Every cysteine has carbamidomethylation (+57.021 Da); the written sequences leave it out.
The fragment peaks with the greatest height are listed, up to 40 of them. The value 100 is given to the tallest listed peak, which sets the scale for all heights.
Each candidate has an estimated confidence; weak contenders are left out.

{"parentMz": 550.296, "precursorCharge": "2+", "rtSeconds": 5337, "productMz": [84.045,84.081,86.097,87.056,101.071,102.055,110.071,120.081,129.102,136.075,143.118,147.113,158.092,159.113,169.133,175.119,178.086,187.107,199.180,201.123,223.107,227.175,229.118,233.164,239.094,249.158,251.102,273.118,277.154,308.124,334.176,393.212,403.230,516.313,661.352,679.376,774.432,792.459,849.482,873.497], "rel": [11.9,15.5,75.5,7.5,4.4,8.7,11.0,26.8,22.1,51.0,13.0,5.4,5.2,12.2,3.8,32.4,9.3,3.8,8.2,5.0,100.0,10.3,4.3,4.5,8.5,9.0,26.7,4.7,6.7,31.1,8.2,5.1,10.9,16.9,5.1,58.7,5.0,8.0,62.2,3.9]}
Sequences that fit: {"SYGIYIIDR": 0.99}
Modifications: none
Elemental formula: C51H78N12O15
Calculated monoisotopic mass: 1098.5710 Da
Backbone bonds with an ion: 6 of 8
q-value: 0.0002
Order taken from the database: S1-Y2, I7-D8
Assignments:
223.107	a2
86.097	immonium L/I
849.482	y7
679.376	y5
136.075	immonium Y
175.119	y1
308.124	b3
251.102	b2
516.313	y4
403.230	y3
227.175	internal II
249.158	internal IY-CO
199.180	internal II-CO
334.176	internal YGI
792.459	y6
277.154	internal IY
158.092	y1-NH3
201.123	internal ID-CO
273.118	y2-NH3
229.118	internal ID

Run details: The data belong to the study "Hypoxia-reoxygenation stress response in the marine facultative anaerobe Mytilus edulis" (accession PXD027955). The sample comes from Mytilus edulis. Sample conditions: material: digestive gland mitochondria; extract: phosphoprotein enrichment; treatment: hypoxia-reoxygenation (10 min anoxia, 15 min reoxygenation). The digesting enzyme was trypsin. Tandem mass spectra were obtained on Q Exactive.